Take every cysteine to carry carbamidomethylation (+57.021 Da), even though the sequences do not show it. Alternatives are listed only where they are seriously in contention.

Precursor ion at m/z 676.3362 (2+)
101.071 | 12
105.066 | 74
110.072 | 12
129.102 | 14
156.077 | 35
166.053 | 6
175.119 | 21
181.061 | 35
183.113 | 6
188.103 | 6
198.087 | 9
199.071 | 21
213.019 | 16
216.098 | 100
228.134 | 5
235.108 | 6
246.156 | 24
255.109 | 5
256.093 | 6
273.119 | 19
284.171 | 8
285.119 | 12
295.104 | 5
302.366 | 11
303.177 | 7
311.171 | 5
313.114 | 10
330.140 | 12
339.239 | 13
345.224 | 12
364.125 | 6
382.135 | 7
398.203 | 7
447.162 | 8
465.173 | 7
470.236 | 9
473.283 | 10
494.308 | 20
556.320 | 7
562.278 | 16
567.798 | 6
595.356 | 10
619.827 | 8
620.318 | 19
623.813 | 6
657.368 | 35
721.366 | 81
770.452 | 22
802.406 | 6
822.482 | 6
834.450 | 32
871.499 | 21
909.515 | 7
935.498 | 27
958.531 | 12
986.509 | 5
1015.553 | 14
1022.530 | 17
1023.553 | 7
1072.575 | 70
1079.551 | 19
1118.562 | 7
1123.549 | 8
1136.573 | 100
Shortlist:
1) SQGGSTITM[+15.9949]QVAR (prob. 99%)
Mods: oxidation on M9
Calculated mass: 1350.6562 Da
Mass error: +1.2 ppm
Cleavages seen: 11 of 12
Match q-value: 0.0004
Stretches of unproven order: S1-Q2
Fragment ions: immonium Q = 101.071 | y1 = 175.119 | a2 = 188.103 | b2-H2O = 198.087 | b2-NH3 = 199.071 | b2 = 216.098 | QV internal = 228.134 | y2 = 246.156 | b3-H2O = 255.109 | b3-NH3 = 256.093 | b3 = 273.119 | b4-NH3 = 313.114 | b4 = 330.140 | y3 = 345.224 | y4 = 473.283 | y5-CH4SO = 556.320 | y5 = 620.318 | y12-H2O^2+ = 623.813 | y6-CH4SO = 657.368 | y6 = 721.366 | y7-CH4SO = 770.452 | y7 = 834.450 | y8-CH4SO = 871.499 | y8 = 935.498 | y9-CH4SO = 958.531 | y10-CH4SO = 1015.553 | y9 = 1022.530 | y11-CH4SO = 1072.575 | y10 = 1079.551 | y11-H2O = 1118.562 | y11 = 1136.573

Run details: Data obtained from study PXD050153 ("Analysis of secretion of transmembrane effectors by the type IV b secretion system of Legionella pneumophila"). The sample was sourced from Legionella pneumophila. Digest: trypsin. The measurements used Q Exactive as the mass spectrometer and HCD for fragmentation.